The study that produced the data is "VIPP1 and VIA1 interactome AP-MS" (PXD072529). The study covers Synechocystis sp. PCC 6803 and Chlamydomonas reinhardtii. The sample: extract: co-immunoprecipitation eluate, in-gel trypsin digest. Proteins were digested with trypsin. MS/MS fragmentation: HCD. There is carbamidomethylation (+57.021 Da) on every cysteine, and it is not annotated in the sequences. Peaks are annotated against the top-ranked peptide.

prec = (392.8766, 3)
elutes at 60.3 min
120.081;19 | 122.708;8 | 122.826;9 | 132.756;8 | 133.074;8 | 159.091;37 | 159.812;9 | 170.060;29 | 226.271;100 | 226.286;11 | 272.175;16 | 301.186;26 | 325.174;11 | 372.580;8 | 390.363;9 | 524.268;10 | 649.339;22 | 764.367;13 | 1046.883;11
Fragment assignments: y3 +PGK = 301.186, y6 +PNH = 649.339, y6^2 = 325.174, y7 +D = 764.367, a2 = 272.175, Imm-W = 159.091
Candidate peptides:
* WLLDPNHPGK (90%)
Modified residues: none
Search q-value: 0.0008
Protein match: DNA-directed RNA polymerase subunit beta C-terminal section (rpoB2, Q8HTL7)
Species: Chlamydomonas reinhardtii
Observed mass: 1175.608 Da